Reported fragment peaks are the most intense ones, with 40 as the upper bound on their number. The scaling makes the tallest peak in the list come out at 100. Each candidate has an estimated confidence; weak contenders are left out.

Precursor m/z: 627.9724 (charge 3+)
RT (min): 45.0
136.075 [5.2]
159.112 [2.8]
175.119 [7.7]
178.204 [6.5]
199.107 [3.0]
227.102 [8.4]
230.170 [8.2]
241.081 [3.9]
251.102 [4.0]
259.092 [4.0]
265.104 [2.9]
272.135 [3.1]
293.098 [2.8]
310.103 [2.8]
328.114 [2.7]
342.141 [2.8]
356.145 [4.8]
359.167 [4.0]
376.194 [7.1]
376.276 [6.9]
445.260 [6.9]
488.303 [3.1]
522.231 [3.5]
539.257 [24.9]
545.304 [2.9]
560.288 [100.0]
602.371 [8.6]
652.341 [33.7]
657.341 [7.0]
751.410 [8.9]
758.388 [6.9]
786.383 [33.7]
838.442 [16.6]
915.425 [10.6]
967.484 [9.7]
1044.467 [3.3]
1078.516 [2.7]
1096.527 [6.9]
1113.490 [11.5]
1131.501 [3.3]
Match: [+229.1629]-GSADPEEESVLYSNR
Confidence in the match: 99%
Mass error: -0.1 ppm
Bond coverage: 11 of 14
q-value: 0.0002
Source protein: Mitochondrial import receptor subunit TOM34 (Tomm34, Q9CYG7)
Residues: 43-57
Measured neutral mass: 1880.895 Da
Stretches of unproven order: G1-A3, S13-N14
Peak assignments: 136.08 imm Y | 175.12 y1 | 199.11 internal-PE-CO | 227.10 internal-PE | 230.17 whole tag | 241.08 internal-EE-H2O | 251.10 internal-YS | 259.09 internal-EE | 272.14 y2-NH3 | 356.15 internal-PEE | 359.17 y3-NH3 | 376.19 y3 | 445.26 b3 | 522.23 y4-NH3 | 539.26 y4 | 560.29 b4 | 652.34 y5 | 657.34 b5 | 751.41 y6 | 758.39 a6 | 786.38 b6 | 838.44 y7 | 915.43 b7 | 967.48 y8 | 1044.47 b8 | 1078.52 y9-H2O | 1096.53 y9 | 1113.49 b9-H2O | 1131.50 b9

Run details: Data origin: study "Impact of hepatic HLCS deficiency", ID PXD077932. The specimen is from Mus musculus. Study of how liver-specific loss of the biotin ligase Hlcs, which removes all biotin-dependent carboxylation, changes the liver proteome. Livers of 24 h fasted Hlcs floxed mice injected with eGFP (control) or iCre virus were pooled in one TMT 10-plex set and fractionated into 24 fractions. Recorded for this sample: run type: fraction series; material: liver; genotype: Hlcs floxed; time: 24 h fasted; tmt mix: eGFP-injected control and iCre-injected Hlcs liver knockout; fraction: 13. Cleaved with trypsin. Peptides were fragmented with HCD and the spectra were recorded on Orbitrap Fusion Lumos.